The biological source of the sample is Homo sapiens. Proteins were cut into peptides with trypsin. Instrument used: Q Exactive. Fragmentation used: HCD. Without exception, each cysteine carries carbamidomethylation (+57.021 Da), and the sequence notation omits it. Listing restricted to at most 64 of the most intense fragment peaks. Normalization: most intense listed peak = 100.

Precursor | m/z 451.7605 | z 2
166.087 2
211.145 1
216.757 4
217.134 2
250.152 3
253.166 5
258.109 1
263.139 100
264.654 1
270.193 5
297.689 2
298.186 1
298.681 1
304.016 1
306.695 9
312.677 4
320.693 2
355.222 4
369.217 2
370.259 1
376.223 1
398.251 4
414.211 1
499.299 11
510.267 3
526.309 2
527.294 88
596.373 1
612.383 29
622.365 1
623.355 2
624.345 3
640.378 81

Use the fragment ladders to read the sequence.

The 2+ precursor ion, m/z 451.7605, has neutral mass 901.506 Da.

From the C-terminus, the y series, with water plus one proton (19.018) as its origin:
y1 166.087: +147.069 = F
y2 263.139: +97.052 = P
y3 376.223: +113.084 = L/I
From the end of the y ladder to the whole peptide (MH+): 526.29 = a gap that this step does not resolve

The b series is read from the N-terminus and starts from a proton (1.007):
b2 270.193: +269.186 = a gap that fits L/I + R (order open)
b3 398.251: +128.058 = Q
b4 527.294: +129.043 = E
b5 640.378: +113.084 = L/I
Mass difference, last b ion to MH+ minus H2O: 244.13 = a gap that fits F + P, or L/I + M (order open)

Reading, N- to C-terminus: <gap 269.186>QELPF (unresolved stretches are given as masses). L = Leu or Ile.

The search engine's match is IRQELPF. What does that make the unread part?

269.186: IR, 269.185 by calculation
Calculated mass 901.502 Da; observed 901.506 Da.

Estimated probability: 98%
Peak assignments:
263.14	y2+
527.29	b4+
640.38	b5+
612.38	a5+
499.30	a4+
253.17	b2-NH3+
270.19	b2+
398.25	b3+
510.27	b4-NH3+
320.69	b5++
166.09	y1+
369.22	b6++
623.36	b5-NH3+
622.37	b5-H2O+
211.15	int(LP)
376.22	y3+
414.21	int(RQE)
370.26	a3+
258.11	int(QE)